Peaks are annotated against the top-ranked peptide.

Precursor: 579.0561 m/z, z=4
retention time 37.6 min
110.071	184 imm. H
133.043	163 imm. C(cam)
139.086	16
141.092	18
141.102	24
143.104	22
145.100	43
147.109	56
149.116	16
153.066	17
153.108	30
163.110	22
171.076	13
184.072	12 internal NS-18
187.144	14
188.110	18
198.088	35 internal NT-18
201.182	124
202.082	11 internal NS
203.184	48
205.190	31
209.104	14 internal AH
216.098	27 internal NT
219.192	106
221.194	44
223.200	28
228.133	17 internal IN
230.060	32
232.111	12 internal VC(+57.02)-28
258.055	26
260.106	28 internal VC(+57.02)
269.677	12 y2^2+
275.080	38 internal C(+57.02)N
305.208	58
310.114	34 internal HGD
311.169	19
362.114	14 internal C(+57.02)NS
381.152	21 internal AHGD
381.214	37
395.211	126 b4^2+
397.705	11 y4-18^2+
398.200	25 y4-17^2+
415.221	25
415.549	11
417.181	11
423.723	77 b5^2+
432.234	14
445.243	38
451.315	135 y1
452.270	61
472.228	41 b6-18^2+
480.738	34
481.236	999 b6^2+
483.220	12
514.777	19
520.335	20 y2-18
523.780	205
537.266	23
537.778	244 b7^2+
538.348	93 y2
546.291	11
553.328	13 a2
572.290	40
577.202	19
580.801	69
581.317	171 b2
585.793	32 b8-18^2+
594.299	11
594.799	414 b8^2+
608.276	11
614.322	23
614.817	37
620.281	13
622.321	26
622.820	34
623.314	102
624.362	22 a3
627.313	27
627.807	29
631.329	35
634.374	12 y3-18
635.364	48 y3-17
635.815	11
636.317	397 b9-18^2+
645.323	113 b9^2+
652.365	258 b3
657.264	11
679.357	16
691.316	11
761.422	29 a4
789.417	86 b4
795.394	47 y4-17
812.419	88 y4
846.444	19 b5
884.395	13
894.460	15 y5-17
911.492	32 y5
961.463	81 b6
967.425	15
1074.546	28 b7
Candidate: (+304.21)-FEAHGDINTIVC(+57.02)NSK(+304.21) (prob. 99%)
Chemical formula: C86[13C]14H161N27[15N]2O31S; Matched intensity: 70%; Backbone bonds with an ion: 12 of 14; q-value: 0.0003; Precursor neutral mass: 2312.195 Da

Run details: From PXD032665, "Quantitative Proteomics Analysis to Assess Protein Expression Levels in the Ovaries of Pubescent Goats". Derived from Capra hircus. Sample conditions: strain: Anhui white goat; material: ovary; itraq mix: prepubertal and pubertal ovaries. The proteins underwent trypsin digestion. The instrument was Q Exactive HF.